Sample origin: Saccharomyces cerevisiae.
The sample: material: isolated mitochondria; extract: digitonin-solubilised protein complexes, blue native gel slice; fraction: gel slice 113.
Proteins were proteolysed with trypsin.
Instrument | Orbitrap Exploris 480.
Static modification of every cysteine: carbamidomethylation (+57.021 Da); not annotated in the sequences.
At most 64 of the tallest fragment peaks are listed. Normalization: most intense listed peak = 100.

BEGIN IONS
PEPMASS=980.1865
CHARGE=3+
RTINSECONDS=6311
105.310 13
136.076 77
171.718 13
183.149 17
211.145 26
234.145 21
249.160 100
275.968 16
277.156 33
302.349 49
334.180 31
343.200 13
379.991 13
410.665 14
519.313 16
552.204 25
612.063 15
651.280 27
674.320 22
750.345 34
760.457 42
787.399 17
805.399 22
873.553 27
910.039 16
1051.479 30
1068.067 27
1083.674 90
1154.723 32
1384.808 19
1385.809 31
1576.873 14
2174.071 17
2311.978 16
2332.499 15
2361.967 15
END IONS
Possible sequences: {"LYGEGTAIPDSHDVVTEAPLIIQTAISK": 0.90}
Mods: none; Precursor mass error: +1.4 ppm; Explained intensity: 66%; Bonds covered: 10 of 27; Species: Saccharomyces cerevisiae; Precursor neutral mass: 2937.538 Da
Assigned peaks: Imm-Y = 136.076, internal-IP-CO = 183.149, internal-IP = 211.145, y(2) = 234.145, a(2) = 249.160, b(2) = 277.156, b(3) = 334.180, internal-IQT = 343.200, y(5) = 519.313, internal-PDSHD = 552.204, b(7)-H2O = 674.320, y(7) = 760.457, b(8)-H2O = 787.399, b(8) = 805.399, y(8) = 873.553, y(10) = 1083.674, y(11) = 1154.723, y(13) = 1384.808, y(13) iso1 = 1385.809